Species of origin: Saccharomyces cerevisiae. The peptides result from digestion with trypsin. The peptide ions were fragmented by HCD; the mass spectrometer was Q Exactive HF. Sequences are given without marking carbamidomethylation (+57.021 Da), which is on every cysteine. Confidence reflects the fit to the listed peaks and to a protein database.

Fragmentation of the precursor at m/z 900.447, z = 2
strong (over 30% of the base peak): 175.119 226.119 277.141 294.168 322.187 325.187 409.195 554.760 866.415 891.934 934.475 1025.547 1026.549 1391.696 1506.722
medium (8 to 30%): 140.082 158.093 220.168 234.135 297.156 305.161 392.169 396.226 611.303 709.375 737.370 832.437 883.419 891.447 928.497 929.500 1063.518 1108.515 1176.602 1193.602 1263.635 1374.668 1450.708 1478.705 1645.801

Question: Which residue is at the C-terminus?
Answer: Residue: arginine (R).

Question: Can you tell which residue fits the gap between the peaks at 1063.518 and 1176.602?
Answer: That is a gap of 113.084, so it matches leucine or isoleucine (L/I) (residue mass 113.084).

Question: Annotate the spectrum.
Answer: 175.119 y1 +R | 322.187 y2 +F | 934.475 y7 | 1063.518 y8 +E | 1176.602 y9 +I | 1263.635 y10 +S | 1391.696 y11 +Q | 1506.722 y12 +D | 294.168 b2 +HR | 409.195 b3 +D | 737.370 b6 +QSI | 866.415 b7 +E | 1108.515 b9 +QN | 554.760 b9++ | 611.303 b10++ +L | 1478.705 b12 +QE | 158.093 y1-NH3 | 305.161 y2-NH3 | 1374.668 y11-NH3 | 1645.801 y13-NH3 | 277.141 b2-NH3 | 392.169 b3-NH3 | 709.375 a6 | 1450.708 a12 | 891.447 precursor-H2O++ | 891.934 precursor-NH3++

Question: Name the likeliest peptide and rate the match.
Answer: HRDQSIEQNLQEFR (confidence 0.99)

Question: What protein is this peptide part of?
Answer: Glutamine--tRNA ligase (GLN4, P13188), residues 374 to 387.

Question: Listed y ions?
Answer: y1, y2, y7, y8, y9, y10, y11 and y12.

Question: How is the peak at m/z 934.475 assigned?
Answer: The peak at m/z 934.475 is y7: the last 7 residues (QNLQEFR), charge 1+.

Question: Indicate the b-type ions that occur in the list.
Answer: b2, b3, b6, b7, b9, b10 and b12.